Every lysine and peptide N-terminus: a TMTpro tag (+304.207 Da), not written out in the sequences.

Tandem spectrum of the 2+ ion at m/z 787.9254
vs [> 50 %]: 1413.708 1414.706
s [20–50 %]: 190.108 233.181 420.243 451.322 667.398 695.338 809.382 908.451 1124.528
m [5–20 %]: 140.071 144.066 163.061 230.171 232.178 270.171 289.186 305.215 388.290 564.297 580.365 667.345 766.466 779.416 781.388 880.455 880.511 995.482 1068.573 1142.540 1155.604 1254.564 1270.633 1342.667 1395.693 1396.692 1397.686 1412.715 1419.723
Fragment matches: 451.322 = y1 +K, 580.365 = y2 +E, 667.398 = y3 +S, 766.466 = y4 +V, 880.511 = y5 +N, 1068.573 = y7 +GM, 1155.604 = y8 +S, 420.243 = b1 +D, 564.297 = b3 +SG, 695.338 = b4 +M, 809.382 = b5 +N, 908.451 = b6 +V, 995.482 = b7 +S, 1124.528 = b8 +E, 667.345 = a4, 781.388 = a5, 880.455 = a6, 779.416 = precursor-NH3²⁺, 305.215 = tag ion
Hits:
1) DSGMNVSEK (99%)
Mods: only the fixed ones
Chemical formula: C53[13C]14H113N13[15N]4O23S
Precursor mass error: +6.1 ppm
Explained intensity: 51%
From protein: Prickle-like protein 2 (Prickle2, Q80Y24)
Residues: 579-587
Order taken from the database: none

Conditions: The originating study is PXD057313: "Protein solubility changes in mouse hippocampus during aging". Sample species: Mus musculus. Recorded for this sample: run type: fraction series; material: hippocampus; fraction: 34. Digest: trypsin. Mass spectrometer: Orbitrap Exploris 480. Fragmentation method: HCD.